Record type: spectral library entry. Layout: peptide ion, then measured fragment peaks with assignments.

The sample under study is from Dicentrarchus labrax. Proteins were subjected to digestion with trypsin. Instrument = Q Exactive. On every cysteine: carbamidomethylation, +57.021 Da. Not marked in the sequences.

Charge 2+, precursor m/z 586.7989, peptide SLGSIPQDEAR
84.081	7	?
86.097	28	immonium L/I
87.056	3	?
110.072	4	?
119.049	2	?
120.081	4	?
128.107	2	?
129.102	5	?
130.087	2	?
136.076	23	?
145.061	3	internal GS
147.113	2	?
155.118	3	?
171.149	16	?
173.129	63	a2
175.119	4	y1
193.097	2	?
199.144	6	?
201.124	27	b2
212.139	2	?
226.119	4	internal PQ
228.134	2	?
230.151	2	a3
240.134	5	b3-H2O
241.191	3	?
246.156	6	y2
258.145	9	b3
261.155	2	?
269.186	2	?
300.156	3	?
307.144	2	?
309.156	6	?
317.181	2	a4
327.166	22	b4-H2O
341.145	3	internal PQD
345.177	11	b4
358.173	10	y6^2+
375.199	7	y3
394.246	2	?
395.229	2	?
412.257	6	?
422.241	2	?
430.195	2	?
430.267	4	a5
440.251	8	b5-H2O
444.204	2	?
447.219	6	?
458.258	2	b5
477.668	3	?
486.673	2	?
490.226	3	y4
508.688	4	?
529.249	2	?
618.287	2	y5
660.331	4	?
673.365	2	?
698.308	3	y6-NH3
715.337	100	y6
718.318	3	?
828.424	6	y7
860.443	3	?
915.449	3	y8
972.474	18	y9
975.475	9	?
ID confidence: high, 99%